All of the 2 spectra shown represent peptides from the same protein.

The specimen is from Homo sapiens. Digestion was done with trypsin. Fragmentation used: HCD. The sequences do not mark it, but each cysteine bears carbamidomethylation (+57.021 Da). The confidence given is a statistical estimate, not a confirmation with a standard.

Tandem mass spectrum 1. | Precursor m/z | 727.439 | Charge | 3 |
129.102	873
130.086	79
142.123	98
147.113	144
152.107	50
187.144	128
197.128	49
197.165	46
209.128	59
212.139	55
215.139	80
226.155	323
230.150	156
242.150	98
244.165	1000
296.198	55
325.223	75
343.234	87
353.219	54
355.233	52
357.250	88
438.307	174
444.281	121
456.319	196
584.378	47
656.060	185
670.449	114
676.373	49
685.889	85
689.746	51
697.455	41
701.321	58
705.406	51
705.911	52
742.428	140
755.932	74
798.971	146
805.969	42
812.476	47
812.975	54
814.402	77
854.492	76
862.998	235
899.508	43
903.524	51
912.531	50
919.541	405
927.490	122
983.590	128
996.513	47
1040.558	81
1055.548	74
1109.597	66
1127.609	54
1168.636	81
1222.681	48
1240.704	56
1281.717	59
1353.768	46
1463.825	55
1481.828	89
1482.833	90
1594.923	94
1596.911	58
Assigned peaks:
m/z 129.102: y1-H2O+
m/z 130.086: y1-NH3+
m/z 147.113: y1+
m/z 187.144: a2+
m/z 197.128: b2-H2O+
m/z 212.139: int(TK-H2O)
m/z 215.139: b2+
m/z 226.155: y2-H2O+
m/z 230.150: int(TK)
m/z 242.150: int(LQ)
m/z 244.165: y2+
m/z 325.223: b3-H2O+
m/z 343.234: b3+
m/z 355.233: int(LQI)
m/z 357.250: y3+
m/z 438.307: b4-H2O+
m/z 444.281: y4+
m/z 456.319: b4+
m/z 584.378: b5+
m/z 656.060: y17+++
m/z 670.449: y6+
m/z 685.889: y12++
m/z 689.746: y18+++
m/z 697.455: b6+
m/z 742.428: y13++
m/z 755.932: b13++
m/z 798.971: y14++
m/z 812.476: b14++
m/z 812.975: b14++ iso1
m/z 854.492: y15-NH3++
m/z 862.998: y15++
m/z 903.524: b16-H2O++
m/z 912.531: b16++
m/z 919.541: y16++
m/z 983.590: y17++
What it could be:
1. LTKLQILSLRDNDLISLPK (99%)

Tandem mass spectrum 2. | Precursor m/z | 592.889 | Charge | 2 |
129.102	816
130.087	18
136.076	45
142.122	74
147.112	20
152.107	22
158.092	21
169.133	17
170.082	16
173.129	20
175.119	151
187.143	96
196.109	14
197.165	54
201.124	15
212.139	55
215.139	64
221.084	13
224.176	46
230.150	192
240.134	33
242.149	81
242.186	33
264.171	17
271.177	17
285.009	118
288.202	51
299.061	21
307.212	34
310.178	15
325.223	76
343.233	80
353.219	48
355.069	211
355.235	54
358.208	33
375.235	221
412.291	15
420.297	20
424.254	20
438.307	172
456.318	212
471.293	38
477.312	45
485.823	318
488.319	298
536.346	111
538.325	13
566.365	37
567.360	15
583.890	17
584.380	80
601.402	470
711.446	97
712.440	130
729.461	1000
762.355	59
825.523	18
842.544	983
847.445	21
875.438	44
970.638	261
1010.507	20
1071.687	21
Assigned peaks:
m/z 158.092: y1-NH3+
m/z 173.129: int(LS-CO)
m/z 175.119: y1+
m/z 187.143: a2+
m/z 201.124: int(LS)
m/z 212.139: int(TK-H2O)
m/z 215.139: b2+
m/z 230.150: int(TK)
m/z 242.149: int(LQ)
m/z 242.186: int(KL)
m/z 271.177: y2-NH3+
m/z 288.202: y2+
m/z 325.223: b3-H2O+
m/z 343.233: b3+
m/z 355.235: int(LQI)
m/z 358.208: y3-NH3+
m/z 375.235: y3+
m/z 438.307: b4-H2O+
m/z 456.318: b4+
m/z 471.293: y4-NH3+
m/z 477.312: y8-NH3++
m/z 485.823: y8++
m/z 488.319: y4+
m/z 536.346: y9++
m/z 566.365: b5-H2O+
m/z 584.380: b5+
m/z 601.402: y5+
m/z 711.446: y6-H2O+
m/z 712.440: y6-NH3+
m/z 729.461: y6+
m/z 825.523: y7-NH3+
m/z 842.544: y7+
m/z 970.638: y8+
m/z 1071.687: y9+
What it could be:
1. LTKLQILSLR (99%)

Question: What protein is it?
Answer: Ras suppressor protein 1 (RSU1, Q15404).

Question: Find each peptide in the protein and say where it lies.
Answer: LTKLQILSLR (156-165), LTKLQILSLRDNDLISLPK (156-174).

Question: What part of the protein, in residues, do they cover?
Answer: The peptides cover 19 of the 277 residues, i.e. 7%.